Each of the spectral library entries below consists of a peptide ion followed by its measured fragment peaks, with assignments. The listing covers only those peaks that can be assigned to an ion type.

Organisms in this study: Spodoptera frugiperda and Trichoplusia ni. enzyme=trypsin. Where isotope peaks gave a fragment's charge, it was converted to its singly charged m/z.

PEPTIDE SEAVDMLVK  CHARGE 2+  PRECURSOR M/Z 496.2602
904.479 0.032 y8
886.468 0.052 y8-H2O
775.439 1.000 y7
704.402 0.295 y6
605.334 0.306 y5
490.306 0.154 y4
459.227 0.094 internal-VDML
417.180 0.129 internal-AVDM
360.160 0.113 internal-DML
359.265 0.083 y3
346.144 0.068 internal-VDM
288.119 0.156 b3
286.140 0.143 internal-AVD
270.109 0.023 b3-H2O
247.076 0.047 internal-DM
246.182 0.134 y2
245.132 0.031 internal-ML
228.171 0.018 y2-H2O
217.082 0.627 b2
199.071 0.021 b2-H2O
189.087 0.778 a2
171.113 0.032 internal-AV
147.113 0.086 y1
143.118 0.058 internal-AV-CO
130.087 0.038 y1-NH3
129.103 0.037 y1-H2O
Confidence: confident, 99%

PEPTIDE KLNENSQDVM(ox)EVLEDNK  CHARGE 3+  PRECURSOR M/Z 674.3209
1028.502 0.334 b9
993.465 0.395 y8
929.438 1.000 b8
846.412 0.146 y7
828.411 0.126 y7-H2O
717.373 0.129 y6
618.311 0.541 y5
505.225 0.300 y4
376.183 0.127 y3
261.156 0.151 y2
147.113 0.108 y1
131.081 0.071 y2++
130.086 0.069 y1-NH3
129.102 0.295 y1-H2O
Confidence: confident, 99%

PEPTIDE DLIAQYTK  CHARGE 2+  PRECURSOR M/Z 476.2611
723.405 0.719 y6
706.382 0.022 y6-NH3
705.394 0.022 y6-H2O
610.320 0.772 y5
593.299 0.032 y5-NH3
592.312 0.020 y5-H2O
539.283 0.121 y4
522.258 0.080 y4-NH3
521.272 0.044 y4-H2O
464.215 0.035 internal-AQYT
411.225 0.232 y3
363.167 0.051 internal-AQY
342.203 0.039 b3
313.187 0.109 internal-IAQ
292.130 0.015 internal-QY
265.117 0.026 internal-YT
248.161 0.107 y2
230.150 0.024 y2-H2O
229.119 0.281 b2
201.124 1.000 a2
200.103 0.095 internal-AQ
185.129 0.030 internal-IA
157.134 0.023 internal-IA-CO
147.113 0.052 y1
136.076 0.020 imm(Y)
130.086 0.020 y1-NH3
129.102 0.027 y1-H2O
Confidence: confident, 99%